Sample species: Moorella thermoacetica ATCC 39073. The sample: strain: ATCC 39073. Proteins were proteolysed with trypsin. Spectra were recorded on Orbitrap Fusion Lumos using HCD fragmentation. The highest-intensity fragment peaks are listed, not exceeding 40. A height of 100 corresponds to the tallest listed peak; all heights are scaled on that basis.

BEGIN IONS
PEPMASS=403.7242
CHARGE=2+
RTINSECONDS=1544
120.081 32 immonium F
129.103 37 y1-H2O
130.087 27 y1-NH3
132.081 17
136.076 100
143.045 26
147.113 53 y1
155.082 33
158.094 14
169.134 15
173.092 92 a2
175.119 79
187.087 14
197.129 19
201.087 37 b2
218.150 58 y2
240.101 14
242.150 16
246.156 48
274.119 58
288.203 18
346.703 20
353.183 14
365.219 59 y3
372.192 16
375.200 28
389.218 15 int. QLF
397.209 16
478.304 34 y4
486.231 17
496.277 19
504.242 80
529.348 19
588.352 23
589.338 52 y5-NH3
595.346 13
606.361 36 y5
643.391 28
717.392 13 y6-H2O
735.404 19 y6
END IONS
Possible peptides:
  AEQLFAK - very strong, 99%
Elemental formula: C37H59N9O11; Theoretical neutral mass: 805.4334 Da; Mass error: +0.5 ppm; Matched intensity: 42%; Backbone bonds with an ion: 6 of 6; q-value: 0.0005; Protein match: Pyruvate:ferredoxin oxidoreductase (Moth_0064, Q2RMD6); Taxon: Moorella thermoacetica; Residues the ladder does not order: none